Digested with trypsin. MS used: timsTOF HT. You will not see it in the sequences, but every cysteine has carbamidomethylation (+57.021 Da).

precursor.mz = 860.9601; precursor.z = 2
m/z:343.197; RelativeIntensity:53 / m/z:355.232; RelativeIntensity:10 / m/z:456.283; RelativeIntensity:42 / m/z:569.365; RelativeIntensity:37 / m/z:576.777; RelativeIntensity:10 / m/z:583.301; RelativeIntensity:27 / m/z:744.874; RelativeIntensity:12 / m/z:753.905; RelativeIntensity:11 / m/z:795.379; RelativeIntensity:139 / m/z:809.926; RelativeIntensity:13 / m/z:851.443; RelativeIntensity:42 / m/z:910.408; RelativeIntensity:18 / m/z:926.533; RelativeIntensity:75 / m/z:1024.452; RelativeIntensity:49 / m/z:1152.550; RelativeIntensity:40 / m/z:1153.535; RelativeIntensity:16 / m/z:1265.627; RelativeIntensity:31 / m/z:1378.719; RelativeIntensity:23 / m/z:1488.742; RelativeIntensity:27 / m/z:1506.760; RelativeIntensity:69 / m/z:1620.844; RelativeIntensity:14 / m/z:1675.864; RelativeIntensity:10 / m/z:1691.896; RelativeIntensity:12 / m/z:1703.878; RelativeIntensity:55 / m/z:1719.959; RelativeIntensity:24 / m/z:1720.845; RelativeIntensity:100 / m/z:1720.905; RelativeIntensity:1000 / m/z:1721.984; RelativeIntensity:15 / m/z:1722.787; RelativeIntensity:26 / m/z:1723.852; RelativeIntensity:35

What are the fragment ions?
y(4): 583.301
y(6) +PD: 795.379
y(7) +D: 910.408
y(8) +N: 1024.452
y(9) +K: 1152.550
y(9)(2+): 576.777
y(10) +I: 1265.627
y(11) +I: 1378.719
y(12) +Q: 1506.760
b(3) +TLQ: 343.197
b(4) +I: 456.283
b(5) +I: 569.365
b(8) +KND: 926.533
y(12)-H2O: 1488.742
y(12)-H2O(2+): 744.874
parent: 1720.905
int LQI: 355.232

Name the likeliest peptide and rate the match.
TLQIIKNDPDFFNR
ID confidence: 99%

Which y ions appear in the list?
y4, y6, y7, y8, y9, y10, y11 and y12.

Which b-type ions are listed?
b3, b4, b5 and b8.